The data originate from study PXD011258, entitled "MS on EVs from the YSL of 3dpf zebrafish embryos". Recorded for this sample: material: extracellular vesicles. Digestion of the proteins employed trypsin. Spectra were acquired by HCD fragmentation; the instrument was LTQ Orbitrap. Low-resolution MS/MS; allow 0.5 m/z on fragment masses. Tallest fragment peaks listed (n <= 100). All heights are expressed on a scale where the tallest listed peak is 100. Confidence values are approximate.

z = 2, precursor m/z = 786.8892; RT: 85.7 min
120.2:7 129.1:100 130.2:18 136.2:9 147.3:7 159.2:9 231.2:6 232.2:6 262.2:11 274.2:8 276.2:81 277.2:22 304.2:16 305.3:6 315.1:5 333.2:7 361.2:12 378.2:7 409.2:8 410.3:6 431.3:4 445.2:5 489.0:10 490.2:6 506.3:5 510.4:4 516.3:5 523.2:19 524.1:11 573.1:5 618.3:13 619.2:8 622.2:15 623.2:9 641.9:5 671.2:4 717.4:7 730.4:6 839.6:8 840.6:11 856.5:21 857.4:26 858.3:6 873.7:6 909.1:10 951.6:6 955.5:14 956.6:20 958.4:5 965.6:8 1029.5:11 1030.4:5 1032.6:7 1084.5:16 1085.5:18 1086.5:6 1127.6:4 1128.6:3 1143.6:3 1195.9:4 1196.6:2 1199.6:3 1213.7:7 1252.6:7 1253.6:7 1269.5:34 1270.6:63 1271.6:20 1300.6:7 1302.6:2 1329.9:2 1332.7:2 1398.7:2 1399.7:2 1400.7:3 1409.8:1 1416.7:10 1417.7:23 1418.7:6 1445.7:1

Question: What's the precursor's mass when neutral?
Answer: Evaluating 2 × (m/z − 1.00728) gives 1571.764 Da.

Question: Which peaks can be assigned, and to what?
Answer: y_1 = 147.3, y_2 = 262.2, y_3 = 409.2, y_4 = 523.2, y_5 = 622.2, y_7 = 856.5, y_8 = 955.5, y_9 = 1084.5, y_11 = 1269.5, y_12 = 1416.7, b_2 = 304.2, b_3 = 361.2, b_5 = 618.3, b_6 = 717.4, b_8 = 951.6, y_11-NH3 = 1252.6, b_9-H2O = 1032.6, a_1 = 129.1, a_2 = 276.2, a_3 = 333.2, immonium Y = 136.2, y_11-NH3 13C = 1253.6

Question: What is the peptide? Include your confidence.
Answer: (cam)-VFGQEVAYVNFDK
P(correct): 90%
Also possible: -

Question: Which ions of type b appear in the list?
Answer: b2, b3, b5, b6 and b8.

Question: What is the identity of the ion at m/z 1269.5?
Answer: m/z 1269.5 corresponds to y_11, i.e. the last 11 residues (GQEVAYVNFDK), charge 1+.

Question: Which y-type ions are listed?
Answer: y1, y2, y3, y4, y5, y7, y8, y9, y11 and y12.